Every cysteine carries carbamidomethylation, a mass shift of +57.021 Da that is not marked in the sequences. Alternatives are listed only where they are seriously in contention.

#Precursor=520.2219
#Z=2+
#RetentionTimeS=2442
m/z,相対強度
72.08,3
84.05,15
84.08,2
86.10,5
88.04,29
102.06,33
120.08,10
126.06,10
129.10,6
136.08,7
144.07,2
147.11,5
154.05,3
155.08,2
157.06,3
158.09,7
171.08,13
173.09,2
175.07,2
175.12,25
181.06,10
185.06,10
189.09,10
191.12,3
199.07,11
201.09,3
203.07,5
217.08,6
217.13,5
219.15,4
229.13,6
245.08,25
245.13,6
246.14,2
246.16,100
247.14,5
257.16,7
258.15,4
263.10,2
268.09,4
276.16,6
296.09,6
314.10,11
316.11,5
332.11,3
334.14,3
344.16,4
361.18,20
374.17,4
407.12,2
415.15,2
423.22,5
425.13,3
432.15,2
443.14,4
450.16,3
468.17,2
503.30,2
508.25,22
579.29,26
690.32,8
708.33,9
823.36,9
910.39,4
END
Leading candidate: ESDEAFDAR
P(correct): 99%
Bond coverage: 8 of 8 | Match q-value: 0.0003 | Observed mass: 1038.429 Da | Stretches of unproven order: none
Annotated peaks:
* 175.12 = y1
* 246.16 = y2
* 361.18 = y3
* 508.25 = y4
* 579.29 = y5
* 708.33 = y6
* 823.36 = y7
* 910.39 = y8
* 217.08 = b2
* 332.11 = b3
* 158.09 = y1-NH3
* 229.13 = y2-NH3
* 344.16 = y3-NH3
* 690.32 = y6-H2O
* 199.07 = b2-H2O
* 314.10 = b3-H2O
* 443.14 = b4-H2O
* 102.06 = a1
* 189.09 = a2
* 173.09 = internal EA-CO
* 175.07 = internal SD-CO
* 185.06 = internal SD-H2O
* 201.09 = internal EA
* 203.07 = internal SD
* 245.08 = internal DE
* 263.10 = internal FD
* 316.11 = internal DEA
* 334.14 = internal AFD
* 84.05 = immonium E-H2O
* 88.04 = immonium D
* 120.08 = immonium F

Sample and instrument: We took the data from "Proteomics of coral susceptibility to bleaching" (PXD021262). Sample conditions: organism: Montipora capitata; material: coral tissue and skeletal matrix. Proteins were subjected to digestion with trypsin. Precursors were fragmented using HCD; instrument: Q Exactive.